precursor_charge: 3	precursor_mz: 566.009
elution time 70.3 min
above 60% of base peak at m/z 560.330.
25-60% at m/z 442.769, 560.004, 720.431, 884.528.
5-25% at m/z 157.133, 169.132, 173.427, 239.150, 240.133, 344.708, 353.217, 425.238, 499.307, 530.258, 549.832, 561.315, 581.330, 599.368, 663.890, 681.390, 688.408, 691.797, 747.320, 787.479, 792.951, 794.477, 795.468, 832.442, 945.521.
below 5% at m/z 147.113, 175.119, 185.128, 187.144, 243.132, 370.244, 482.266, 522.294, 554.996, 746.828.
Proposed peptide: QKIEVTIPVKGNTIR
Confidence: firm
Modified residues: none
Molecular formula: C75H134N22O22
Share of listed intensity explained: 80%
Backbone bonds with an ion: 9 of 14
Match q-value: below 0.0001
Observed mass: 1695.005 Da
Marked peaks: parent-NH3 3+ 560.330, parent-H2O 3+ 560.004, y8 884.528, y8 2+ 442.769, y13 2+ 720.431, y12 2+ 663.890, y6 688.408, b2-NH3 240.133, y11 2+ 599.368, b2-H2O 239.150, y6 2+ 344.708, y10 2+ 549.832, b3-NH3 353.217, b7-H2O 794.477, y7 787.479, y9 2+ 499.307, b5-NH3 581.330, b6-H2O 681.390, b3 370.244, IE internal 243.132, y1 175.119

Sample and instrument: Recorded for this sample: material: cell lysate; treatment: vehicle (DMSO); time: 4 h. Digestion enzyme: trypsin. Measured on Orbitrap Fusion.